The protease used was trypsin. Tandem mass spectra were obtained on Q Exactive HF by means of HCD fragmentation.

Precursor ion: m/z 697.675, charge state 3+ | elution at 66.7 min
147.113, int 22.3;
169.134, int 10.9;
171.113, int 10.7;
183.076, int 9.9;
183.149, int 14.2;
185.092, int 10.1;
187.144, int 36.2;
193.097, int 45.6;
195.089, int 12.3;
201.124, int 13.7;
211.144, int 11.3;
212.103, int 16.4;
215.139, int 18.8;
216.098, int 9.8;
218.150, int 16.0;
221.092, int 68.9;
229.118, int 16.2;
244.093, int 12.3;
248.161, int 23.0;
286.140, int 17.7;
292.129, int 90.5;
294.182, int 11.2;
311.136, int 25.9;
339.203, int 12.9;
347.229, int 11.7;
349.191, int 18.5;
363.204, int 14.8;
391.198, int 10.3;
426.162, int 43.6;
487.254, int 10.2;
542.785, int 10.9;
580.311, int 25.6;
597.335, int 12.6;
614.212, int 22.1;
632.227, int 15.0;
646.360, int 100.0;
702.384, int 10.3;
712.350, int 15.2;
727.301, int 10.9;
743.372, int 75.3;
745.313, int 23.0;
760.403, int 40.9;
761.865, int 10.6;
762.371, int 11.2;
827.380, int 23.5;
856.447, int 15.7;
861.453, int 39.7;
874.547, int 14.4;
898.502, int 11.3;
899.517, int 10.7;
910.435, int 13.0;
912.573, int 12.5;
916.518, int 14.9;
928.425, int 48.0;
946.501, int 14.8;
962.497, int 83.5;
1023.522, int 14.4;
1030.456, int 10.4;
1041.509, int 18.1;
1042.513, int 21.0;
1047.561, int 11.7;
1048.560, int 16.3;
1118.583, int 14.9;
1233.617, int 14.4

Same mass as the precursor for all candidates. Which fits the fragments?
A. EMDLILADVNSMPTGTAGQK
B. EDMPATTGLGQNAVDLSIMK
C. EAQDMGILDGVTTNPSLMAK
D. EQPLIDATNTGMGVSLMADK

Candidate C, EAQDMGILDGVTTNPSLMAK.

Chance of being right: 99%
Assignments: 147.113: y1; 171.113: GI internal; 183.076: b2-H2O; 185.092: PS internal; 201.124: y2-NH3; 212.103: NP internal; 216.098: TN internal; 218.150: y2; 229.118: LD internal; 244.093: QD internal; 286.140: LDG internal; 311.136: b3-H2O; 349.191: y3; 426.162: b4-H2O; 646.360: y6; 727.301: b7-H2O; 743.372: y7-NH3; 745.313: b7; 760.403: y7; 861.453: y8; 962.497: y9; 1030.456: b10; 1118.583: y11; 1233.617: y12